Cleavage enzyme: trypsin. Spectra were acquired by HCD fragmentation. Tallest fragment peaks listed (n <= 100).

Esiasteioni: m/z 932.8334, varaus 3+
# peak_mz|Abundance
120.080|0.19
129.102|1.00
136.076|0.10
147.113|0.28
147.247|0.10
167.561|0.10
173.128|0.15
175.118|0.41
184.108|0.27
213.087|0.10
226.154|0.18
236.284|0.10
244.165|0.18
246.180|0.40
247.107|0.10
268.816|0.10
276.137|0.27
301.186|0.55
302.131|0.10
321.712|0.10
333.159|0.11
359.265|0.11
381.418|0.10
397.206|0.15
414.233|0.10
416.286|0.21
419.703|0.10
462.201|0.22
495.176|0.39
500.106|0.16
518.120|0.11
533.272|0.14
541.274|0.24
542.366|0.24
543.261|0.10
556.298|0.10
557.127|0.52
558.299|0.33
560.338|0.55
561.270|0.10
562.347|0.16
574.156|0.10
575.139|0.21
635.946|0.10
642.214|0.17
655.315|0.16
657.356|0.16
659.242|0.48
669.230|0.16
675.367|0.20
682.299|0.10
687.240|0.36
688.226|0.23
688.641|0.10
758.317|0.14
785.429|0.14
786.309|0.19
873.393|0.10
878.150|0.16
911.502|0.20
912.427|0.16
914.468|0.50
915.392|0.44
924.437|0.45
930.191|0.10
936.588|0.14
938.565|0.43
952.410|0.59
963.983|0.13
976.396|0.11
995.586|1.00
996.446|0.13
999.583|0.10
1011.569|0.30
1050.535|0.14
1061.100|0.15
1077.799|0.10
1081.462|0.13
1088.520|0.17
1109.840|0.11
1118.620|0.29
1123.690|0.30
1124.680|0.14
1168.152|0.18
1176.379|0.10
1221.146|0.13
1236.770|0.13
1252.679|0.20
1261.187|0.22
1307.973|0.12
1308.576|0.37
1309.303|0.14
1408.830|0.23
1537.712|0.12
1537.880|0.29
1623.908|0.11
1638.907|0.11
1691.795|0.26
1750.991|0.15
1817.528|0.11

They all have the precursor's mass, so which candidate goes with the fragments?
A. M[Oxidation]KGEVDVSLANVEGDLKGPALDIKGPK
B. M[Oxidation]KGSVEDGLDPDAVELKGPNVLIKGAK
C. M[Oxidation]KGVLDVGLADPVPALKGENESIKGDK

Answer: A
The number of matched b and y ions is 22 for A, 4 for B and 6 for C.

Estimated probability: 99%
Annotation: {"y1-H2O": 129.102, "y1": 147.113, "y2-H2O": 226.154, "y2": 244.165, "b2": 276.137, "y3": 301.186, "b3": 333.159, "internal PALD": 397.206, "internal KGEV": 414.233, "b4": 462.201, "a5": 533.272, "y5": 542.366, "b5-H2O": 543.261, "b5": 561.270, "y11++": 562.347, "y18++": 911.502, "y9": 938.565, "y10": 995.586, "y20++": 1011.569, "y21++": 1061.100, "y22++": 1118.620, "y11": 1123.690, "y23++": 1168.152, "y12": 1236.770, "y25-NH3++": 1252.679, "y25++": 1261.187, "y14": 1408.830, "y15": 1537.880, "y17": 1750.991}